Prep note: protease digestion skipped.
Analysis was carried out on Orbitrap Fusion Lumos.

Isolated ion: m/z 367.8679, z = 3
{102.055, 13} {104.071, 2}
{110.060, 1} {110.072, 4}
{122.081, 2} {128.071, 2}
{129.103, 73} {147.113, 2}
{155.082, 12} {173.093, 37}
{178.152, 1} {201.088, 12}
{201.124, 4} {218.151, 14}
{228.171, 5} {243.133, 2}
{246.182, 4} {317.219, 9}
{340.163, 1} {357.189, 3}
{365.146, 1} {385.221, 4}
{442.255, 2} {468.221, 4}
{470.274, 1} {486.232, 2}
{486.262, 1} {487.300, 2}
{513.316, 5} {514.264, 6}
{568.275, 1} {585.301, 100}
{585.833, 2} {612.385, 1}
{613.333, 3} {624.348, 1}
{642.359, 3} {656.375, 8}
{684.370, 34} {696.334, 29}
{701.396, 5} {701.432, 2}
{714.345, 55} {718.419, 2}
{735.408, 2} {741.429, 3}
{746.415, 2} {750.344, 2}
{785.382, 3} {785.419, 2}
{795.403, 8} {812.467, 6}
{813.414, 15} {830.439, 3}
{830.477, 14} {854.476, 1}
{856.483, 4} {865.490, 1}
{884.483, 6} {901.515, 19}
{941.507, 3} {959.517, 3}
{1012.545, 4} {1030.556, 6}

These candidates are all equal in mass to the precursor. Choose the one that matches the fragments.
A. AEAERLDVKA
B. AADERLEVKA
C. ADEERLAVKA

A
b and y ion matches: 9 for A, 6 for B and 6 for C.

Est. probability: 99%
Peak identities: 102.06 immonium E, 173.09 a2, 201.09 b2, 201.12 y2-NH3, 218.15 y2, 317.22 y3, 357.19 AER internal, 385.22 RLD internal, 442.26 y8-H2O 2+, 470.27 AERL internal, 486.23 EAER internal, 514.26 ERLD internal, 701.43 y6, 785.38 b7, 812.47 y7-H2O, 830.48 y7, 884.48 y8-NH3, 901.52 y8, 1012.55 b9, 1030.56 y9